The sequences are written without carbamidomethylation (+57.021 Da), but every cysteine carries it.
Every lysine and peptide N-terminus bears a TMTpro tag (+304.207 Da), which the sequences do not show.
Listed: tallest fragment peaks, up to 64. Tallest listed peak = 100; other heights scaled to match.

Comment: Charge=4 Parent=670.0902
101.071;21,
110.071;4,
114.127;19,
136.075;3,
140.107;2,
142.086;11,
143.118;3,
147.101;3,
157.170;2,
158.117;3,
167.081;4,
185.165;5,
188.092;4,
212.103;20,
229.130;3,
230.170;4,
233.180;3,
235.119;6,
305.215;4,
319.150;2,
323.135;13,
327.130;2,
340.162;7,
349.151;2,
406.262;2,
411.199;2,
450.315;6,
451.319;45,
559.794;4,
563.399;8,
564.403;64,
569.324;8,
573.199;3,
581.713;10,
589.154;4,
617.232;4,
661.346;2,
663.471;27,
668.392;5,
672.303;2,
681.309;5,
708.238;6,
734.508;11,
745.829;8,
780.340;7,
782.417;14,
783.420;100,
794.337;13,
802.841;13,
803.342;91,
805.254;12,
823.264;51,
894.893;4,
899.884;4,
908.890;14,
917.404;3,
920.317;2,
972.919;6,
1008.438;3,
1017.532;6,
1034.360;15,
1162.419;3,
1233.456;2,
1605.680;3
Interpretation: no peptide assigned

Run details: The sample was prepared from Homo sapiens. Sample details: strain: SW1990; material: pancreatic cancer cells. Enzyme used for proteolysis: trypsin. The mass spectrometer used was Orbitrap Exploris 480, with HCD as the fragmentation method.